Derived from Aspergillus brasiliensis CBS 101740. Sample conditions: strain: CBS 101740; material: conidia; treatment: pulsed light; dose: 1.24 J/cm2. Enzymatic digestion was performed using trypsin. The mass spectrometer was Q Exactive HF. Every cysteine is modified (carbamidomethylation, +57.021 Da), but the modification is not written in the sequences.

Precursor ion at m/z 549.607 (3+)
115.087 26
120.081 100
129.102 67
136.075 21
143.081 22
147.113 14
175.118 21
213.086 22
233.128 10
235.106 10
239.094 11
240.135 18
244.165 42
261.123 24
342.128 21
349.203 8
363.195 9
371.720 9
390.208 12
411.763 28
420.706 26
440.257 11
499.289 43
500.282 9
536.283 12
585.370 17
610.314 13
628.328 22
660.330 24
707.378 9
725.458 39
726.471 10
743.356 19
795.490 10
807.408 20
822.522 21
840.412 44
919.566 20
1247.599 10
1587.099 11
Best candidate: AAEKPYFPDEPSAPK
ID confidence: 0.99
PTMs: none
Elemental formula: C76H111N17O24
Monoisotopic mass: 1645.7988 Da
Matched intensity: 70%
Backbone bonds with an ion: 9 of 14
Protein match: 4-aminobutyrate aminotransferase (ASPBRDRAFT_133004, A0A1L9UAE8)
Location: 31-45
Taxon: Aspergillus brasiliensis
Measured neutral mass: 1645.799 Da
Ions assigned:
115.087 → a2
120.081 → imm(F)
129.102 → y1-H2O
136.075 → imm(Y)
143.081 → b2
147.113 → y1
213.086 → int(PD)
233.128 → int(PY-CO)
240.135 → b5-H2O++
244.165 → y2
261.123 → int(PY)
342.128 → int(PDE)
420.706 → y8++
499.289 → y5
536.283 → int(KPYF)
610.314 → y6-H2O
628.328 → y6
660.330 → b6
743.356 → y7
807.408 → b7
840.412 → y8
1247.599 → y11